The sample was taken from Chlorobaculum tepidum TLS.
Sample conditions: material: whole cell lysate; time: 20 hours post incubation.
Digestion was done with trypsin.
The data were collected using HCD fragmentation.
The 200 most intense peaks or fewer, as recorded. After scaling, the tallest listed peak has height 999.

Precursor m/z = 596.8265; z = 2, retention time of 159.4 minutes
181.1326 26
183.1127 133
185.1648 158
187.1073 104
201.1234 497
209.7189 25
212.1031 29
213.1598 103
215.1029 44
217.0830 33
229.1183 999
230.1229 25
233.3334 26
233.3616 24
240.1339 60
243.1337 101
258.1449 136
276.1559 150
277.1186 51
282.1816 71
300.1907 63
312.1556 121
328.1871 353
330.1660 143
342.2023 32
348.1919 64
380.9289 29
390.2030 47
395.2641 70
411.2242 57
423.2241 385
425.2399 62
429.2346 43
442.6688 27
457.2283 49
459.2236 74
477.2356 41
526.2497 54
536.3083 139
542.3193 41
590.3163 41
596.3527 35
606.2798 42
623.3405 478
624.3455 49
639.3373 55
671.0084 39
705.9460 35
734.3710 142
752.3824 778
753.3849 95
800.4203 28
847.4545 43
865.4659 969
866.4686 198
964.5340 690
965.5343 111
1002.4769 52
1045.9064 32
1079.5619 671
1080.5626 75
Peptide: IDVLESLFEK
Reliability: 99%
PTMs: none
Elemental formula: C55H89N11O18
Monoisotopic mass: 1191.6387 Da
Precursor mass error: -0.2 ppm
From protein: Phosphoglycerate kinase (pgk, Q8KAE1)
Taxon: Chlorobaculum tepidum
Precursor neutral mass: 1191.638 Da
Order not fixed by the main ion series: E9-K10
Peak annotations: 185.1648 internal-VL-CO, 187.1073 internal-DV-CO, 201.1234 a2+, 213.1598 internal-VL, 215.1029 internal-DV, 217.0830 internal-ES, 229.1183 b2+, 230.1229 b2+ isotope, 243.1337 internal-LE, 258.1449 y2-H2O+, 276.1559 y2+, 277.1186 internal-FE, 300.1907 a3+, 312.1556 internal-LES-H2O, 328.1871 b3+, 330.1660 internal-LES, 342.2023 internal-VLE, 348.1919 internal-SLF, 390.2030 internal-LFE, 423.2241 y3+, 429.2346 internal-VLES, 457.2283 internal-DVLE, 477.2356 internal-ESLF, 536.3083 y4+, 623.3405 y5+, 624.3455 y5+ isotope, 639.3373 b6-H2O+, 734.3710 y6-H2O+, 752.3824 y6+, 753.3849 y6+ isotope, 847.4545 y7-H2O+, 865.4659 y7+, 866.4686 y7+ isotope, 964.5340 y8+, 965.5343 y8+ isotope, 1079.5619 y9+, 1080.5626 y9+ isotope